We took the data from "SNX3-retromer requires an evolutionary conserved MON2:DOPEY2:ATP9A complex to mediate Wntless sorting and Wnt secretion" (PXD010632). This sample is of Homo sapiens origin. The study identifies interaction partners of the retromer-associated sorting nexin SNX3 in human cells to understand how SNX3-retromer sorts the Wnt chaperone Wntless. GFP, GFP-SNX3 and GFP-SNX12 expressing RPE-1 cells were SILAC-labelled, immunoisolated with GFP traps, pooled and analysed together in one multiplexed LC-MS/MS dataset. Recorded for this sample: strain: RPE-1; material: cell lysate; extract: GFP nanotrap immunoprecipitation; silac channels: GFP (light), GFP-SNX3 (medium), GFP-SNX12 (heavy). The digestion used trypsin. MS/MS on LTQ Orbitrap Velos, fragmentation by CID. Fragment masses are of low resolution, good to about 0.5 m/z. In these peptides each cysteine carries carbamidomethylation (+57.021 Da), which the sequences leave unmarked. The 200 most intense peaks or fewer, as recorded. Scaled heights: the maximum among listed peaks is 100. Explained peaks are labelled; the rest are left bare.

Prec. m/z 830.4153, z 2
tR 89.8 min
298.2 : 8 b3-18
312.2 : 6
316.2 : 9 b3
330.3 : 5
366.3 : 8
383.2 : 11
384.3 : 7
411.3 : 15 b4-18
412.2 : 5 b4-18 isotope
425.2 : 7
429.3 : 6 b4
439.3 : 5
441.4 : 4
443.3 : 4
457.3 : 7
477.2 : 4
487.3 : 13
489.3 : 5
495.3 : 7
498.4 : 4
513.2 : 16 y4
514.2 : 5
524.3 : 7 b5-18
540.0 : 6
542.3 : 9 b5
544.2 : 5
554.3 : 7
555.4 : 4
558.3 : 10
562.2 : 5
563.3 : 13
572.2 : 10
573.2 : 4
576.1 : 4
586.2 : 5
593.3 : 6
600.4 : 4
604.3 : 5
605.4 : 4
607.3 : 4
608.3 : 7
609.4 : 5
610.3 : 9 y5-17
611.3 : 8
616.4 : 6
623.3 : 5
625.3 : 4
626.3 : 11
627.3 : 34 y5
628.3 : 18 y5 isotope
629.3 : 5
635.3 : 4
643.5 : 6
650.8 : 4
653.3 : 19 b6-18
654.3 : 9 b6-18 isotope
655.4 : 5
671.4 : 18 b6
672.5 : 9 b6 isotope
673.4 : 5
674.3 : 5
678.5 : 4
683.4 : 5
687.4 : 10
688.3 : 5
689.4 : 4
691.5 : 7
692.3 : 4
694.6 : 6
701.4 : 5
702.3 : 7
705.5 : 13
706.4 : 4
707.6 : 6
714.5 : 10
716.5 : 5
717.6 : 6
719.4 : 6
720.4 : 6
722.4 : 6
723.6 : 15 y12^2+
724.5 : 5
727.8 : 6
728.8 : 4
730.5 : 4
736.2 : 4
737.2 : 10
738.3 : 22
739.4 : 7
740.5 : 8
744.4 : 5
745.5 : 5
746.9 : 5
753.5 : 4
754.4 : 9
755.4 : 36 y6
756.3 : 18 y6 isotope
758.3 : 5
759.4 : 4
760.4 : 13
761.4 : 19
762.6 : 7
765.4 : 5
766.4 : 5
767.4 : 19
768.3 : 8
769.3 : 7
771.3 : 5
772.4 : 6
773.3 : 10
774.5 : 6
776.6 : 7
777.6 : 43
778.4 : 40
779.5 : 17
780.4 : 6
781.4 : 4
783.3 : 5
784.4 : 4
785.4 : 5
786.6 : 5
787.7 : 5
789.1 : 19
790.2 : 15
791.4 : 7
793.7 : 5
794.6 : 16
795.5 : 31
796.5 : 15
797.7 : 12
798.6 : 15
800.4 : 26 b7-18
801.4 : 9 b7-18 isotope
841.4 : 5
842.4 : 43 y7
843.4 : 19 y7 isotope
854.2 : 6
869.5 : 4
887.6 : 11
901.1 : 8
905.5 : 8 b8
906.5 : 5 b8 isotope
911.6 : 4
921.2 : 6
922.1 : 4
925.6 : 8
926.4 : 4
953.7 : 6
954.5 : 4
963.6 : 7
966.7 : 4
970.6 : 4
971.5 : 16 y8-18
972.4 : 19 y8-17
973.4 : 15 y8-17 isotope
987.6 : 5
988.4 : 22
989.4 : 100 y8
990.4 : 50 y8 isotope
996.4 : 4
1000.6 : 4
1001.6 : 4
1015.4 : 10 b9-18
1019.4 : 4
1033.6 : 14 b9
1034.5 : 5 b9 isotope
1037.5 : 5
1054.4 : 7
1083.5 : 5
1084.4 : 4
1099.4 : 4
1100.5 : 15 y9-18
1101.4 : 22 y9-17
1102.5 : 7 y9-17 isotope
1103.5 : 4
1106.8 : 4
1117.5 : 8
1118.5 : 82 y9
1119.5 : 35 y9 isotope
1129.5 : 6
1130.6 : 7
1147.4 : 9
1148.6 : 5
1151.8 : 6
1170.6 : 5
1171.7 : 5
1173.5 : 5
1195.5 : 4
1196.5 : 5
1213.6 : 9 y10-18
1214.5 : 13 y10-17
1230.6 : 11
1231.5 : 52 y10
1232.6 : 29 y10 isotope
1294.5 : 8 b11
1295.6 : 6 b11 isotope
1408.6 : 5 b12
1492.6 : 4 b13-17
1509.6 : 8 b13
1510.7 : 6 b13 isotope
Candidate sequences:
- VDTILEFSQNM[+15.9949]NTK[+4.0251] [0.99]
PTMs: oxidation on M11 and a SILAC label on K14; Calculated mass: 1658.8123 Da; Intensity explained: 44%; Cleavages seen: 12 of 13; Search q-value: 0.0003; Source protein: Exportin-1 (XPO1, O14980); Taxon: Homo sapiens; Precursor neutral mass: 1658.816 Da